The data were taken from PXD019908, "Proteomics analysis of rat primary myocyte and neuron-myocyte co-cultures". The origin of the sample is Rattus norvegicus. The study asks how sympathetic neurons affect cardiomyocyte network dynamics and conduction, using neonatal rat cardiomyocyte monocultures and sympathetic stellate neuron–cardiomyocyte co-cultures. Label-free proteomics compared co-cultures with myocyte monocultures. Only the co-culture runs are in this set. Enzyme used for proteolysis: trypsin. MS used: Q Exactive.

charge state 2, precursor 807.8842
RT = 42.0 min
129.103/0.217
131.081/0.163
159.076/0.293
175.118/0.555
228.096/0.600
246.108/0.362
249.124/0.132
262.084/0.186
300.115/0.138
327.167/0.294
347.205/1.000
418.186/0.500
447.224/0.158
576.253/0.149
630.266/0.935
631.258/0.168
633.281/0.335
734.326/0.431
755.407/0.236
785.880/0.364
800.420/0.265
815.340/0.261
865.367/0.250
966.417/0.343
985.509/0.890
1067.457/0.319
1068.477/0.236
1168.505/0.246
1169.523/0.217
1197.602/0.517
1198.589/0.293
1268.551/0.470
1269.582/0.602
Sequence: TC[+57.0215]RPDGGAPQLDTAR (prob. 90%)
PTMs: carbamidomethylation on C2 | Monoisotopic mass: 1613.7580 Da | Error: -2.6 ppm | Intensity explained: 46% | Bond coverage: 6 of 14 | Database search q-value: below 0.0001 | Protein match: Fibulin-2 (Fbln2, G3V6X1) | Precursor neutral mass: 1613.754 Da
Fragment matches: 175.118 [y(1)], 262.084 [b(2)], 347.205 [y(3)], 418.186 [b(3)], 630.266 [b(5)], 800.420 [y(7)], 815.340 [b(8)], 985.509 [y(10)], 1197.602 [y(12)], 1268.551 [b(12)]